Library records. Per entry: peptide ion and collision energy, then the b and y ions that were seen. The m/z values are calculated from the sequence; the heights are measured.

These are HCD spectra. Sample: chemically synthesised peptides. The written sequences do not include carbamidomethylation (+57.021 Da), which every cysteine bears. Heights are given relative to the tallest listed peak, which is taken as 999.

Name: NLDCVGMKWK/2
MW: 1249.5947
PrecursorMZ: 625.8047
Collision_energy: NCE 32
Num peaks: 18
147.113 270 y1
228.134 559 b2
333.192 370 y2
343.161 210 b3
454.728 120 y7^2
461.287 200 y3
512.241 240 y8^2
568.783 210 y9^2
592.328 90 y4
649.349 619 y5
659.282 30 b6
748.417 250 y6
790.322 20 b7
908.448 430 y7
918.417 30 b8
1023.475 999 y8
1104.496 60 b9
1136.559 40 y9

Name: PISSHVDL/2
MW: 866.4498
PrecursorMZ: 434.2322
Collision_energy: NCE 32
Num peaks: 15
132.102 250 y1
211.144 360 b2
247.129 440 y2
261.637 759 b5^2
298.176 100 b3
311.171 110 b6^2
346.197 50 y3
368.685 629 b7^2
385.208 120 b4
483.256 440 y4
522.267 899 b5
570.288 170 y5
657.320 999 y6
736.362 90 b7
770.404 529 y7

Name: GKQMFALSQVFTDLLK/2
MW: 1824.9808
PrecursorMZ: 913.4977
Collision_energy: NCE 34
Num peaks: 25
147.113 593 y1
186.124 562 b2
260.197 343 y2
314.182 765 b3
373.281 265 y3
445.223 359 b4
488.308 281 y4
589.356 421 y5
592.291 187 b5
663.328 156 b6
669.847 140 b12^2
727.361 187 b13^2
736.424 609 y6
776.412 234 b7
835.492 312 y7
863.444 125 b8
963.551 250 y8
991.503 172 b9
1050.583 999 y9
1090.571 156 b10
1163.667 780 y10
1234.704 874 y11
1381.773 702 y12
1453.714 140 b13
1512.813 421 y13

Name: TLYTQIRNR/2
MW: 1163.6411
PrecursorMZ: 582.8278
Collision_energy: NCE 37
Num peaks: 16
175.119 678 y1
215.139 999 b2
289.162 268 y2
378.202 196 b3
394.230 196 y6^2
445.263 54 y3
475.762 500 y7^2
479.250 107 b4
532.304 321 y8^2
558.347 107 y4
686.406 107 y5
787.453 303 y6
876.494 143 b7
950.517 428 y7
990.537 161 b8
1063.601 54 y8

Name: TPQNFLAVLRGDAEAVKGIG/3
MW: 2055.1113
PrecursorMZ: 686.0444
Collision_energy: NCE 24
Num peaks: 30
189.123 67 y2
199.108 333 b2
246.145 133 y3
327.166 100 b3
374.240 333 y4
441.209 300 b4
473.308 67 y5
536.791 166 y11^2
544.345 100 y6
570.830 166 b10^2
588.278 266 b5
593.333 233 y12^2
599.341 67 b11^2
642.867 333 y13^2
656.854 200 b12^2
678.386 999 y14^2
692.373 133 b13^2
701.362 133 b6
734.928 766 y15^2
744.425 100 y8
756.894 300 b14^2
772.399 67 b7
792.412 799 b15^2
808.462 533 y16^2
841.947 766 b16^2
865.483 999 y17^2
905.994 166 b17^2
929.513 866 y18^2
934.505 200 b18^2
978.039 100 y19^2

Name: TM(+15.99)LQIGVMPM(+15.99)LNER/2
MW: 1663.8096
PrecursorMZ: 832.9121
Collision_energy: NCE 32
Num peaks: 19
175.119 150 y1
249.090 999 b2
304.162 30 y2
362.174 460 b3
418.204 90 y3
490.233 470 b4
531.289 60 y4
588.299 30 y10^2
603.317 120 b5
660.339 40 b6
759.407 70 b7
775.377 559 y6
890.447 30 b8
906.417 360 y7
1005.486 120 y8
1062.507 979 y9
1175.591 460 y10
1303.650 130 y11
1416.734 110 y12

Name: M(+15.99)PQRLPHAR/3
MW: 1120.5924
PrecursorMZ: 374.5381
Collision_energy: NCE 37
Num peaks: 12
175.119 989 y1
192.111 80 y3^2
240.638 260 y4^2
246.156 799 y2
297.180 70 y5^2
375.230 200 y6^2
383.215 699 y3
439.259 370 y7^2
480.268 999 y4
487.786 340 y8^2
529.255 100 b4
593.352 180 y5

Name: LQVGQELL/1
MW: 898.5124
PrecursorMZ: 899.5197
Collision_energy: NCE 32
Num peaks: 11
132.102 50 y1
242.150 999 b2
245.186 50 y2
341.218 180 b3
398.240 220 b4
502.287 70 y4
526.298 120 b5
655.341 180 b6
658.377 110 y6
768.425 80 b7
786.436 70 y7

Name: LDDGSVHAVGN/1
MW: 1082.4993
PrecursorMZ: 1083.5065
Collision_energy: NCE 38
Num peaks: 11
133.061 50 y1
190.082 200 y2
229.118 130 b2
344.145 150 b3
360.188 50 y4
401.167 80 b4
488.199 230 b5
497.247 360 y5
587.267 140 b6
724.326 999 b7
795.363 450 b8

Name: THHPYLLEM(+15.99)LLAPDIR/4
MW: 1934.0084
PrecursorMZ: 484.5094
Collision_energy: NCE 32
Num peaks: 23
175.119 130 y1
239.114 70 b2
250.645 250 y4^2
286.164 20 y5^2
288.203 999 y2
318.648 40 b5^2
331.171 20 b8^3
375.190 100 b6^2
376.173 150 b3
380.183 100 b9^3
403.230 80 y3
431.732 210 b7^2
496.253 569 b8^2
500.283 579 y4
569.771 809 b9^2
571.320 609 y5
626.313 80 b10^2
636.289 80 b5
684.404 160 y6
749.373 160 b6
862.457 130 b7
991.500 130 b8
1138.535 100 b9

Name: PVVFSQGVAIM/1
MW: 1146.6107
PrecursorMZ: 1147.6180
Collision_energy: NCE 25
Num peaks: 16
197.128 80 b2
263.142 10 y2
296.197 230 b3
334.180 20 y3
443.265 230 b4
490.269 10 y5
530.297 150 b5
618.328 220 y6
658.356 320 b6
705.360 80 y7
715.377 370 b7
814.446 699 b8
852.428 50 y8
885.483 999 b9
951.497 20 y9
998.567 589 b10

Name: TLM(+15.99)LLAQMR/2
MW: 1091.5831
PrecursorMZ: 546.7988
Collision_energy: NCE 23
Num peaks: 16
175.119 70 y1
215.139 370 b2
306.159 90 y2
362.174 210 b3
434.218 190 y3
439.733 999 y7^2
475.258 220 b4
496.275 589 y8^2
505.255 709 y4
588.343 170 b5
618.339 430 y5
659.380 50 b6
731.423 559 y6
878.459 769 y7
918.479 30 b8
991.543 70 y8